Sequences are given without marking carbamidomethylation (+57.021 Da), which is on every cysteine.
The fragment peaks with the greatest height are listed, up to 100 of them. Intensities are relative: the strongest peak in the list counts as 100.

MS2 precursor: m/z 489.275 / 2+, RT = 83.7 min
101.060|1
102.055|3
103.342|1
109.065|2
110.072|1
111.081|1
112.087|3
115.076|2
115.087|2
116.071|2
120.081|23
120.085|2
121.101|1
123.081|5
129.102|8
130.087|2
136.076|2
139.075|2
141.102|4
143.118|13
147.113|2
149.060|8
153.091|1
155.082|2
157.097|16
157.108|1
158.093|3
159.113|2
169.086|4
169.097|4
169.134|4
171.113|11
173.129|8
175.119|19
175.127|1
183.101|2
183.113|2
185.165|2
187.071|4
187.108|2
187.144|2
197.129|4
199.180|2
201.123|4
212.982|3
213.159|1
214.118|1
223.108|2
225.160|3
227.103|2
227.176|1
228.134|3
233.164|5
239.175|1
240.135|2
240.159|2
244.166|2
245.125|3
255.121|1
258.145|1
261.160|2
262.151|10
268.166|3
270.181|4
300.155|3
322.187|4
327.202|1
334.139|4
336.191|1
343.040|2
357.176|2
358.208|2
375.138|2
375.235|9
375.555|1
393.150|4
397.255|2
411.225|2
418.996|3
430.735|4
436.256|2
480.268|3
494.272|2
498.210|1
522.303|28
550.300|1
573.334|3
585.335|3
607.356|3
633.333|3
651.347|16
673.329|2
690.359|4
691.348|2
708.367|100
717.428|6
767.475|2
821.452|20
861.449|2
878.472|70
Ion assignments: 175.119 y1 +R | 262.151 y2 +S | 375.235 y3 +L | 522.303 y4 +F | 651.347 y5 +E | 708.367 y6 +G | 821.452 y7 +L | 411.225 y7^2+ | 878.472 y8 +G | 157.097 b2 +VG | 270.181 b3 +L | 327.202 b4 +G | 157.108 y1-H2O | 158.093 y1-NH3 | 245.125 y2-NH3 | 358.208 y3-NH3 | 633.333 y5-H2O | 690.359 y6-H2O | 691.348 y6-NH3 | 861.449 y8-NH3 | 430.735 y8-H2O^2+ | 129.102 a2 | 480.268 precursor-H2O^2+ | 143.118 internal-GL-CO | 171.113 internal-GL | 173.129 internal-LS-CO | 183.113 internal-LS-H2O | 187.071 internal-GE | 201.123 internal-LS | 228.134 internal-GLG | 233.164 internal-FL-CO | 261.160 internal-FL | 300.155 internal-LGE | 334.139 internal-GEF | 357.176 internal-GLGE | 102.055 immonium E | 112.087 immonium R-NH3 | 120.081 immonium F
Best match: VGLGEFLSR - 99%
Modified residues: none; Monoisotopic mass: 976.5342 Da; Intensity explained: 75%; Protein's organism: Stylophora pistillata

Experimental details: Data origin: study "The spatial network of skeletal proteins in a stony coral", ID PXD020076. The biological material was derived from Stylophora pistillata. Recorded for this sample: material: skeleton (cleaned skeletal powder); treatment: BS3 cross-linking; extract: EDTA-insoluble skeletal organic matrix. The digestion used trypsin. The measurements were made on Q Exactive HF.